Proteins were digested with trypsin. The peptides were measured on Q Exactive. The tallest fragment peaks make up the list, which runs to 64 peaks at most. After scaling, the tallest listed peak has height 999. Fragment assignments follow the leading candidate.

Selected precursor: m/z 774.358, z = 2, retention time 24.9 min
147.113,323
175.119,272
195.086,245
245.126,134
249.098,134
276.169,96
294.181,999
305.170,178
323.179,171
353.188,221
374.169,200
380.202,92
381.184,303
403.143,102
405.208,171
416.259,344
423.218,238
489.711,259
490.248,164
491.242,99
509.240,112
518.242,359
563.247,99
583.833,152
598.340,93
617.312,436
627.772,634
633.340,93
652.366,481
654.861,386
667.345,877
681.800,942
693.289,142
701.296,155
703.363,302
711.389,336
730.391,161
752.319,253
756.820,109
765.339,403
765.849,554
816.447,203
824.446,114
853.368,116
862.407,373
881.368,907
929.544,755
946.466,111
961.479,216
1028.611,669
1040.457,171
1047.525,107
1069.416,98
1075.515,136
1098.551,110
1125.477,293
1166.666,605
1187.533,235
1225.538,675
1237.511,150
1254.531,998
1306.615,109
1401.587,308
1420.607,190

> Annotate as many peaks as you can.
{"y1": 147.113, "y2": 294.181, "y3": 423.218, "y5": 667.345, "y10": 1225.538, "y11++": 681.800, "b3": 323.179, "b4": 380.202, "b5": 509.240, "b7": 752.319, "b8": 881.368, "b9++": 489.711, "b10": 1125.477, "b10++": 563.247, "b11": 1254.531, "b11++": 627.772, "b12": 1401.587, "b12++": 701.296, "y2-H2O": 276.169, "y3-H2O": 405.208, "b3-H2O": 305.170, "b5-H2O": 491.242, "b11-NH3": 1237.511, "a8": 853.368, "precursor-H2O++": 765.339, "precursor-NH3++": 765.849, "int GH": 195.086, "int PF": 245.126, "int EPF": 374.169}

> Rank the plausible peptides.
KGHGENEEPFEFK (very high)

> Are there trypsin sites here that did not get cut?
It contains 1, located after K1.

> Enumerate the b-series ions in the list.
b3, b4, b5, b7, b8, b9, b10, b11 and b12.

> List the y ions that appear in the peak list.
y1, y2, y3, y5, y10 and y11.

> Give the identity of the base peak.
The ion at m/z 294.181 is y2, corresponding to the last 2 residues (FK), charge 1+.